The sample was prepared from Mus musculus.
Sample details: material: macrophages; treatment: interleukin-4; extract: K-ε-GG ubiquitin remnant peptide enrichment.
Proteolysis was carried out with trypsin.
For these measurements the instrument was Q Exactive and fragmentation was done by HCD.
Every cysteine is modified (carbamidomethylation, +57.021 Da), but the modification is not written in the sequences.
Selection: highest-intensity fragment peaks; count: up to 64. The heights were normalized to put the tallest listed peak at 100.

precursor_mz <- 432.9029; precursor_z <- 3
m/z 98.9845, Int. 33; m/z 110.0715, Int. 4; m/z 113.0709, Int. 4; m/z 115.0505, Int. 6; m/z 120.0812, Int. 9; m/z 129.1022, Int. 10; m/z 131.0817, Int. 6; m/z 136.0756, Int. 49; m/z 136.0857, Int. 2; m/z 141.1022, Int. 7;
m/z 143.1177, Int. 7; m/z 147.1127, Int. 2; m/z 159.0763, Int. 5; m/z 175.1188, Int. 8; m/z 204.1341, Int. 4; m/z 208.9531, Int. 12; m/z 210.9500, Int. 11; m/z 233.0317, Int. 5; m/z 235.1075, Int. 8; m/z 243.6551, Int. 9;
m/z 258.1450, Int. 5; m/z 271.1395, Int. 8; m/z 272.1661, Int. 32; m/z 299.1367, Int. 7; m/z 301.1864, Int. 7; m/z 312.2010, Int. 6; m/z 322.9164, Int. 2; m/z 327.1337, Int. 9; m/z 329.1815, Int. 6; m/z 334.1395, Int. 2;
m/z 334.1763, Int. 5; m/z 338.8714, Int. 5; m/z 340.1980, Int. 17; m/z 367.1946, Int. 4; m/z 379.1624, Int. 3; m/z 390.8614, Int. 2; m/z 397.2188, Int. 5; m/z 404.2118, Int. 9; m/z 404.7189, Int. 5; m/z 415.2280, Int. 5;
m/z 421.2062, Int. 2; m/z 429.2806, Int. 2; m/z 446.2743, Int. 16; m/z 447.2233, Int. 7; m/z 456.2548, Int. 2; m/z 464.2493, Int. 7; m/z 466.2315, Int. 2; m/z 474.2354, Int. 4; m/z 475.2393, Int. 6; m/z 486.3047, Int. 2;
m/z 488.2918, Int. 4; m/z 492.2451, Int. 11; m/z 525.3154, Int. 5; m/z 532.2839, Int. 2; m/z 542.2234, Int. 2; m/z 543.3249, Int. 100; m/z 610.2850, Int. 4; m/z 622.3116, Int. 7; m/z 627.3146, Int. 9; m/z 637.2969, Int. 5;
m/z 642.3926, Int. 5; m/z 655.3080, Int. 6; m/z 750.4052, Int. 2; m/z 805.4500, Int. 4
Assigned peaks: 147.1127 y1, 204.1341 y2, 446.2743 y3, 543.3249 y4, 272.1661 y4^2+, 642.3926 y5, 805.4500 y6, 159.0763 b2, 329.1815 b4, 492.2451 b5, 655.3080 b6, 129.1022 y1-18, 525.3154 y4-18, 474.2354 b5-18, 637.2969 b6-18, 131.0817 a2, 301.1864 a4, 464.2493 a5, 627.3146 a6, 258.1450 internal SGI, 299.1367 internal YY-28, 312.2010 internal PK[GG]-28, 327.1337 internal YY, 334.1763 internal GIY, 340.1980 internal PK[GG], 397.2188 internal PK[GG]G, 421.2062 internal SGIY, 136.0756 Y immonium
Candidate: ASGIYYVPK[GG]GK, probability 0.99
Precursor mass error: -0.4 ppm | Bond coverage: 8 of 10 | Precursor neutral mass: 1295.687 Da | Residues whose order the peaks leave open: A1-S2, G3-I4